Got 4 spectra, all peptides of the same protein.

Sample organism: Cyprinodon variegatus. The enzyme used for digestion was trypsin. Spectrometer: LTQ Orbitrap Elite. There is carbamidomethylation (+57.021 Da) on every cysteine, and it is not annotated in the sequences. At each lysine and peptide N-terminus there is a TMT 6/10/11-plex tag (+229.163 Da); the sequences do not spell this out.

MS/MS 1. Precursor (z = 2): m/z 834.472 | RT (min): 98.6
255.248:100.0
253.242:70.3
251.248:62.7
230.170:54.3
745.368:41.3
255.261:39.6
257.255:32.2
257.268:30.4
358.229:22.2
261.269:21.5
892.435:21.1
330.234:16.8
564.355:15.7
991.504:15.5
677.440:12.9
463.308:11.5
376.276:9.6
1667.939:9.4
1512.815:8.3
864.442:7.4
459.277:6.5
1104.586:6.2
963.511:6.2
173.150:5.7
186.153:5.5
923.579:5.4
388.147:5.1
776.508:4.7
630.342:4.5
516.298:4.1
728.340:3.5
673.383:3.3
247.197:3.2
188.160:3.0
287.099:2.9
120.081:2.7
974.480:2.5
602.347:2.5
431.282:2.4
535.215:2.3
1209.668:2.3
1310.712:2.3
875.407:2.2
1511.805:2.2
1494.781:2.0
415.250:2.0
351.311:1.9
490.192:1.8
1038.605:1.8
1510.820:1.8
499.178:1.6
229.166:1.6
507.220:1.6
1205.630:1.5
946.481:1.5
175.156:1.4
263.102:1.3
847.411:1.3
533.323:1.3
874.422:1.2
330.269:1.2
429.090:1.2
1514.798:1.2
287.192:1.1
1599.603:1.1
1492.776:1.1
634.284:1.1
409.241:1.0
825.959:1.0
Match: QTGNDFVITSK
Probability correct: 0.99
Assignments: 376.276 y1; 463.308 y2; 564.355 y3; 677.440 y4; 776.508 y5; 923.579 y6; 1038.605 y7; 1209.668 y9; 1310.712 y10; 358.229 b1; 459.277 b2; 516.298 b3; 630.342 b4; 745.368 b5; 892.435 b6; 991.504 b7; 1104.586 b8; 1205.630 b9; 728.340 b5-NH3; 874.422 b6-H2O; 875.407 b6-NH3; 974.480 b7-NH3; 330.234 a1; 431.282 a2; 602.347 a4; 864.442 a6; 963.511 a7; 825.959 precursor-NH3++; 1667.939 precursor; 287.099 GND internal; 388.147 TGND internal; 120.081 immonium F; 230.170 tag ion

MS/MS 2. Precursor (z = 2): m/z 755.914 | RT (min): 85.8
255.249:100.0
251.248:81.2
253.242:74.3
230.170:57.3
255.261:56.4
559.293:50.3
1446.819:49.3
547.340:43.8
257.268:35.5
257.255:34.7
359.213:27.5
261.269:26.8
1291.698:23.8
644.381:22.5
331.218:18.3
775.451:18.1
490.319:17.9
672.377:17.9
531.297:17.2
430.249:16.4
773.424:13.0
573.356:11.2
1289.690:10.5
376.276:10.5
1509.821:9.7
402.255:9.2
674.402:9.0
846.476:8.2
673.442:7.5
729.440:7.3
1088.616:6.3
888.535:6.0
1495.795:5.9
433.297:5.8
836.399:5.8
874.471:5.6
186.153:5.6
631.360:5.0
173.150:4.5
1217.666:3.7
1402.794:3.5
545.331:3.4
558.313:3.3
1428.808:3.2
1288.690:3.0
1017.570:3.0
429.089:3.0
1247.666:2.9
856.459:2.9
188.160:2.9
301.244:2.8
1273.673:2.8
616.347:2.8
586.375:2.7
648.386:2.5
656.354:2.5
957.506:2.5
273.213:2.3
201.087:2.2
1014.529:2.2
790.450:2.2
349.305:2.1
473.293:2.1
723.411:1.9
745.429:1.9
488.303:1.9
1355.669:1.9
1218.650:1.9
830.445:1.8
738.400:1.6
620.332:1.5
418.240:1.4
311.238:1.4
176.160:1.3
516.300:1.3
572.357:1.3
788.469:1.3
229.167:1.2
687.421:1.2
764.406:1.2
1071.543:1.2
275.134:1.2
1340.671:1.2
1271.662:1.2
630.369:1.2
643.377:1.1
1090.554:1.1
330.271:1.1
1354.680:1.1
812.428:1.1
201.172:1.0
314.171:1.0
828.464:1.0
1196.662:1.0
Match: EAEITTM(ox)GGK
Probability correct: 0.99
Assignments: 376.276 y1; 433.297 y2; 490.319 y3; 738.400 y5; 359.213 b1; 430.249 b2; 559.293 b3; 672.377 b4; 773.424 b5; 874.471 b6; 473.293 y3-NH3; 573.356 y4-CH4SO; 620.332 y4-NH3; 674.402 y5-CH4SO; 775.451 y6-CH4SO; 888.535 y7-CH4SO; 1088.616 y9-CH4SO; 856.459 b6-H2O; 957.506 b7-CH4SO; 1014.529 b8-CH4SO; 331.218 a1; 402.255 a2; 531.297 a3; 644.381 a4; 745.429 a5; 846.476 a6; 314.171 AEI internal; 230.170 tag ion

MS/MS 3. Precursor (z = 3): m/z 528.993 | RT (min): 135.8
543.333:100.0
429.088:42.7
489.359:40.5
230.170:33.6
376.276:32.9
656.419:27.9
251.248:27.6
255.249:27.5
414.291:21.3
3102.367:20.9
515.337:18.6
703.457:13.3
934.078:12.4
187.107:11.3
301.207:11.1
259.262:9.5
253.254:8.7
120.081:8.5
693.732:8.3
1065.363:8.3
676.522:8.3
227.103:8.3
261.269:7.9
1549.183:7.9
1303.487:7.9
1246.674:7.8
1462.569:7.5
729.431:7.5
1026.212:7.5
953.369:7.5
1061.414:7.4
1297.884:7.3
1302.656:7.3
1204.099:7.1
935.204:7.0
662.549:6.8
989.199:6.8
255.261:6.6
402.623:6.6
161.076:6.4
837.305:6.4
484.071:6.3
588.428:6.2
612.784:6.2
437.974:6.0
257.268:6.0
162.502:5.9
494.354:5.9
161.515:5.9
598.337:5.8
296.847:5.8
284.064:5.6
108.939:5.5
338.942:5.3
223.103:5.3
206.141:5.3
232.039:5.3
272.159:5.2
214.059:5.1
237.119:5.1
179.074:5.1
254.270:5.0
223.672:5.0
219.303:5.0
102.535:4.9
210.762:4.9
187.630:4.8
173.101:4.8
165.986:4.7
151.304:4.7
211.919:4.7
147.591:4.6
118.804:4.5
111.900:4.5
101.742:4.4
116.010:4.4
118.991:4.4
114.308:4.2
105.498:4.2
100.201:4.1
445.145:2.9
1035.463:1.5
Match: ALELPEDVIK
Probability correct: 0.99
Assignments: 376.276 y1; 489.359 y2; 588.428 y3; 703.457 y4; 301.207 b1; 414.291 b2; 543.333 b3; 656.419 b4; 515.337 a3; 230.170 tag ion

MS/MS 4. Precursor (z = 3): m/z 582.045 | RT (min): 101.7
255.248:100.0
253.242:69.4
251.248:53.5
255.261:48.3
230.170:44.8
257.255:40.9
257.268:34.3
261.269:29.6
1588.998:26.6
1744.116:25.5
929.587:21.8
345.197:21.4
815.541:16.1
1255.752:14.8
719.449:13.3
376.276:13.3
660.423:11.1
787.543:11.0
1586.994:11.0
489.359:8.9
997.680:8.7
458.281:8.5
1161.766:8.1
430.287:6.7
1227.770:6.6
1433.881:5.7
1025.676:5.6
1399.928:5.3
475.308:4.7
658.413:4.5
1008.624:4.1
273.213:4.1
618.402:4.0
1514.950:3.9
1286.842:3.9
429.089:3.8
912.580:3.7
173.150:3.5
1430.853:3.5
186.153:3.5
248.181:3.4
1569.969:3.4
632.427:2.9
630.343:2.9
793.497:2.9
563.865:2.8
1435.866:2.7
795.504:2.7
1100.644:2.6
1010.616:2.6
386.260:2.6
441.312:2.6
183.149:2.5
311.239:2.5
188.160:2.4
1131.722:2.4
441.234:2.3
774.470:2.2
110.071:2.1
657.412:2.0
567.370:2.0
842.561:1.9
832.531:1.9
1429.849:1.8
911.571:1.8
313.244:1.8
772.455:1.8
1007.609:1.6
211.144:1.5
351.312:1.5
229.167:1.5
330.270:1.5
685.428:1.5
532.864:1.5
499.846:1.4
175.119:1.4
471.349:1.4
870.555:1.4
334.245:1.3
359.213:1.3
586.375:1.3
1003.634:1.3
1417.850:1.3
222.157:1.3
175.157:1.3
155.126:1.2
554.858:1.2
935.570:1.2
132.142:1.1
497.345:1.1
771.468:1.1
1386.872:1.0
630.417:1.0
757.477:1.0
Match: DIKPITEIK
Probability correct: 0.99
Assignments: 376.276 y1; 489.359 y2; 618.402 y3; 719.449 y4; 832.531 y5; 929.587 y6; 1286.842 y7; 1399.928 y8; 345.197 b1; 458.281 b2; 815.541 b3; 1025.676 b5; 563.865 b6++; 471.349 y2-H2O; 911.571 y6-H2O; 554.858 b6-H2O++; 430.287 a2; 787.543 a3; 997.680 a5; 1744.116 precursor; 441.234 PITE internal; 230.170 tag ion

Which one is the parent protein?
Fatty acid-binding protein, liver-type (A0A3Q2GN34).

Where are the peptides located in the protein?
ALELPEDVIK (21-30), DIKPITEIK (34-42), QTGNDFVITSK (43-53), EAEITTMGGK (68-77).

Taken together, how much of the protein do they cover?
That is 40 of 126 residues, so 32%.